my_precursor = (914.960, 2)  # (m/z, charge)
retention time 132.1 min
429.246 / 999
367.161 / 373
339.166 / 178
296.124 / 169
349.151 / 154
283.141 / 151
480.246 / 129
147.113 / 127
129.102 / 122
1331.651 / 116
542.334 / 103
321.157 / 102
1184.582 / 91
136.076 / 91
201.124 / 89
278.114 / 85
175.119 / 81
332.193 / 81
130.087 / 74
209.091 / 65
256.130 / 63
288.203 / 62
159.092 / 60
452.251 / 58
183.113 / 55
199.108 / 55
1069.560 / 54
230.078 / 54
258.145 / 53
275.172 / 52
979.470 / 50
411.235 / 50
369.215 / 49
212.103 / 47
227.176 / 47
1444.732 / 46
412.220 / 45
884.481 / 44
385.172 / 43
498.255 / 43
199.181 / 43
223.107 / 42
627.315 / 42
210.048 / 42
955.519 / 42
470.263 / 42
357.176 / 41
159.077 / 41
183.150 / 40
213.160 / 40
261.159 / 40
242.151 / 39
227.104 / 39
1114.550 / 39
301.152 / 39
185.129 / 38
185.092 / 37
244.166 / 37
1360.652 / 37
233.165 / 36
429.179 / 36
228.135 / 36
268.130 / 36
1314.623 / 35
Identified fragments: {"y1 +K": 147.11, "y2 +Q": 275.17, "y3 +G": 332.19, "y4 +P": 429.25, "y5 +L": 542.33, "y8 +NDL": 884.48, "y9 +A": 955.52, "y10 +N": 1069.56, "y11 +D": 1184.58, "y12 +F": 1331.65, "y13 +L": 1444.73, "b2 +EP": 227.10, "b4 +SA": 385.17, "b5 +L": 498.26, "y1-H2O": 129.10, "y1-NH3": 130.09, "y2-NH3": 258.15, "y4-H2O": 411.24, "y4-NH3": 412.22, "y12-NH3": 1314.62, "b2-H2O": 209.09, "b3-H2O": 296.12, "b4-H2O": 367.16, "b5-H2O": 480.25, "b6-H2O": 627.32, "a2": 199.11, "a4": 357.18, "a5": 470.26, "internal SA": 159.08, "internal PS": 185.09, "internal AL": 185.13, "internal LL-CO": 199.18, "internal LL": 227.18, "internal DN": 230.08, "internal LF-CO": 233.17, "internal PSA": 256.13, "internal LF": 261.16, "internal PGQ": 283.14, "internal PSAL": 369.22}
Candidates, best first:
* EPSALFDNANDLLPGQK | very high
PTMs: none
Elemental formula: C80H125N21O28
Calculated monoisotopic mass: 1827.9003 Da
Bond coverage: 12 of 16
From protein: Uncharacterized protein (CELE_Y47G6A.3, Q9N3R8)
Organism: Caenorhabditis elegans
Order taken from the database: E1-P2, S3-A4, N10-L12

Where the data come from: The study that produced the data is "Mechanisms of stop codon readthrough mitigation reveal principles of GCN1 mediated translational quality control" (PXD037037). Species listed for the study: Caenorhabditis elegans and Homo sapiens. Peptides were generated by digestion with trypsin. For these measurements the instrument was Q Exactive HF and fragmentation was done by HCD.